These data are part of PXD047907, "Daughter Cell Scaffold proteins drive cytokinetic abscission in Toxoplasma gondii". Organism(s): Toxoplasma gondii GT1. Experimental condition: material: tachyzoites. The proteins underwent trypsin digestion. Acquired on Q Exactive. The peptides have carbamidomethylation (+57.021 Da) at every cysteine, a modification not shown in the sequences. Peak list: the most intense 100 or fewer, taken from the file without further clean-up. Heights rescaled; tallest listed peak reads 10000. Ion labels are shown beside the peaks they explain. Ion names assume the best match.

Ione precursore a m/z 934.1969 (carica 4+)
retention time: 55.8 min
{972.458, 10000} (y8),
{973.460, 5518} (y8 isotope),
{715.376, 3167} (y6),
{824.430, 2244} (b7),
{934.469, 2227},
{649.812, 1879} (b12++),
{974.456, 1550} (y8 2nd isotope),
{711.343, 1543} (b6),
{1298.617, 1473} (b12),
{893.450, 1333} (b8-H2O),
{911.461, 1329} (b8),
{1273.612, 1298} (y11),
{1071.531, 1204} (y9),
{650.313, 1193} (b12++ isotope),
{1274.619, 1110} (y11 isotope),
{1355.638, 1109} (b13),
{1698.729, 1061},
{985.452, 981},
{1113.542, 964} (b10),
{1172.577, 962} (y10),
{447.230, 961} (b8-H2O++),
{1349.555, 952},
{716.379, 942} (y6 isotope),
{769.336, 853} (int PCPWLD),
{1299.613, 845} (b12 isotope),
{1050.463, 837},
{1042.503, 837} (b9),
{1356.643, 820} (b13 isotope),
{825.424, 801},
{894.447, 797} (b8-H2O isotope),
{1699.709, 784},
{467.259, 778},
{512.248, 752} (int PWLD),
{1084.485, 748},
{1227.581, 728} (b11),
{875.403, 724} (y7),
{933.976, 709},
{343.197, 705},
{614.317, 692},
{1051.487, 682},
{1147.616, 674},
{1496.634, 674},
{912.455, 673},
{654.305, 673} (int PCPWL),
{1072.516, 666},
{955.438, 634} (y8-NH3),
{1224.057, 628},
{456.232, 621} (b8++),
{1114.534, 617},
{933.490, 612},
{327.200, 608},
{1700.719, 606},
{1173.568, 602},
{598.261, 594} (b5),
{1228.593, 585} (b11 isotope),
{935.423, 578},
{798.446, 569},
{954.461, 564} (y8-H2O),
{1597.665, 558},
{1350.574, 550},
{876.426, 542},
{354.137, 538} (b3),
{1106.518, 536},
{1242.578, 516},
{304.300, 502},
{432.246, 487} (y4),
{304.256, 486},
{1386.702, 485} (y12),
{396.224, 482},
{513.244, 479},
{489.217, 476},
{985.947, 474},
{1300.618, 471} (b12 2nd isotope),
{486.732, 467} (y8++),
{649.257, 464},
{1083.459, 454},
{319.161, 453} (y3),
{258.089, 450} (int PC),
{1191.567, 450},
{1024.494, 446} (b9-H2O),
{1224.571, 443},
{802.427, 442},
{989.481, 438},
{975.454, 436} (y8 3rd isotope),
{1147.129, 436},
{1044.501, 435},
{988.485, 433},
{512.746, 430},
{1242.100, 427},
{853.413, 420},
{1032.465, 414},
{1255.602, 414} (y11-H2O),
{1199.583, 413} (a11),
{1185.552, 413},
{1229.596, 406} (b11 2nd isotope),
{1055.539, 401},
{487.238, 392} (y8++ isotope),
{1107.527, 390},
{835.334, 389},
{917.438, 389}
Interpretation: HSEPFLLSMANAGPNTNGSQFFITTVPCPWLDGK
Estimated confidence: 99%
Runners-up: none
PTMs: only the fixed ones | Chemical formula: C168H249N43O50S2 | Precursor error: -3.2 ppm | Explained intensity: 63% | Protein: peptidylprolyl isomerase (TGGT1_205700, A0A125YTE9) | Protein positions: 275-308 | Species: Toxoplasma gondii | Measured neutral mass: 3732.758 Da